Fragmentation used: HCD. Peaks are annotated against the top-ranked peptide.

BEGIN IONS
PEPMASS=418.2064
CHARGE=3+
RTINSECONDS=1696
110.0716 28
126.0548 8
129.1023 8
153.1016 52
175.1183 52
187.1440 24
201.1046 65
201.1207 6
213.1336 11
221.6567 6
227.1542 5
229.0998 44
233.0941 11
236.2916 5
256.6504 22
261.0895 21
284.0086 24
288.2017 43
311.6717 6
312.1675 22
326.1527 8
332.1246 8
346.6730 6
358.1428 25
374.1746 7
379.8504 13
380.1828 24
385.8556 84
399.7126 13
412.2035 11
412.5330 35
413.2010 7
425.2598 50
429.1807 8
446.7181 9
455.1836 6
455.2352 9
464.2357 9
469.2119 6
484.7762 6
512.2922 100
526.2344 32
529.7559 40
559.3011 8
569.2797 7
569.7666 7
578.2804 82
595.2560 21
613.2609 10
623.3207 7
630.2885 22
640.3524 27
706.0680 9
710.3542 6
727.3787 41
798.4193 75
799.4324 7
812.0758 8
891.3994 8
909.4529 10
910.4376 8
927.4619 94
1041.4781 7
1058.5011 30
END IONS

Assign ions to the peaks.
175.1183 = y1 +R, 288.2017 = y2 +L, 425.2598 = y3 +H, 213.1336 = y3²⁺, 512.2922 = y4 +S, 256.6504 = y4²⁺, 640.3524 = y5 +Q, 727.3787 = y6 +S, 798.4193 = y7 +A, 399.7126 = y7²⁺, 927.4619 = y8 +E, 464.2357 = y8²⁺, 1058.5011 = y9 +M, 529.7559 = y9²⁺, 578.2804 = y10²⁺ +P, 385.8556 = y10³⁺, 326.1527 = b3 +PPM, 526.2344 = b5 +EA, 613.2609 = b6 +S, 623.3207 = y5-NH3, 311.6717 = y5-H2O²⁺, 312.1675 = y5-NH3²⁺, 710.3542 = y6-NH3, 909.4529 = y8-H2O, 910.4376 = y8-NH3, 1041.4781 = y9-NH3, 569.2797 = y10-H2O²⁺, 569.7666 = y10-NH3²⁺, 595.2560 = b6-H2O, 412.2035 = parent-H2O³⁺, 412.5330 = parent-NH3³⁺, 201.1046 = int PM-CO, 229.0998 = int PM, 233.0941 = int ME-CO, 261.0895 = int ME, 332.1246 = int MEA, 358.1428 = int PME, 429.1807 = int PMEA, 110.0716 = H immonium

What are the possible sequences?
PPMEASQSHLR, probability 0.99